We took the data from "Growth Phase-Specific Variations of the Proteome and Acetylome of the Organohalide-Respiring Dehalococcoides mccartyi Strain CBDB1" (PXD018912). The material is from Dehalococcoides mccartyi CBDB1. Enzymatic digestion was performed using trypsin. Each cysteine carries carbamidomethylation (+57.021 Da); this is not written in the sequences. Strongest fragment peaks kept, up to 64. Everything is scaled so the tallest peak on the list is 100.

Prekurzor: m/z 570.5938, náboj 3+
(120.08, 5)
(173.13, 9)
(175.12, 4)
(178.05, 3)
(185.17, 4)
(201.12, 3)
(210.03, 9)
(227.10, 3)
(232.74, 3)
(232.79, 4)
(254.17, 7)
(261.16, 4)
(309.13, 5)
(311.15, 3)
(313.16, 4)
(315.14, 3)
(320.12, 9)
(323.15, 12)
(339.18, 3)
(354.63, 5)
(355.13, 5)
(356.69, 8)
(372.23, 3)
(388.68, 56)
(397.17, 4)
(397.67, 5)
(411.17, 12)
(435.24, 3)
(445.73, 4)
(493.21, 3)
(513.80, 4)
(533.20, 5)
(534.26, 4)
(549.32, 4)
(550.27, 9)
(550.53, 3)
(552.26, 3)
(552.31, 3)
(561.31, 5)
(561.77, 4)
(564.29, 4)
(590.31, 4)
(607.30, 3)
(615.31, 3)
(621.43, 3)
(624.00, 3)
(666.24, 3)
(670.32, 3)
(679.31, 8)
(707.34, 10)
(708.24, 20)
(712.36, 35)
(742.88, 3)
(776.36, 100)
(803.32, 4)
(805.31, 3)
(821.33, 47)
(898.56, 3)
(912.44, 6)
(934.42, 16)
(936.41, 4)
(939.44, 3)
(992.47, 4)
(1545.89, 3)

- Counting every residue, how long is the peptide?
  Its length is 14 residues.

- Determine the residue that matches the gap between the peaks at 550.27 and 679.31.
  Peak-to-peak difference 129.04; matches glutamate (E), residue mass 129.04.

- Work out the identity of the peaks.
  175.12 [y(1)] | 435.24 [y(3)] | 550.27 [y(4)] | 679.31 [y(5)] | 776.36 [y(6)] | 388.68 [y(6)^2] | 708.24 [b(6)] | 354.63 [b(6)^2] | 821.33 [b(7)] | 411.17 [b(7)^2] | 934.42 [b(8)] | 615.31 [y(5)-CH4SO] | 712.36 [y(6)-CH4SO] | 356.69 [y(6)-CH4SO^2] | 803.32 [b(7)-H2O] | 227.10 [int(PE)]

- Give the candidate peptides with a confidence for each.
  {"CKGCSDLLPEDM(ox)LR": "firm"}

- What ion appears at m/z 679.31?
  The peak at m/z 679.31 is the ion y(5), which here means the last 5 residues (EDMLR), charge 1+.

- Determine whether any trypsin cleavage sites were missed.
  1 in total, after K2.

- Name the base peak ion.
  What appears at m/z 776.36 is y(6), namely the last 6 residues (PEDMLR), charge 1+.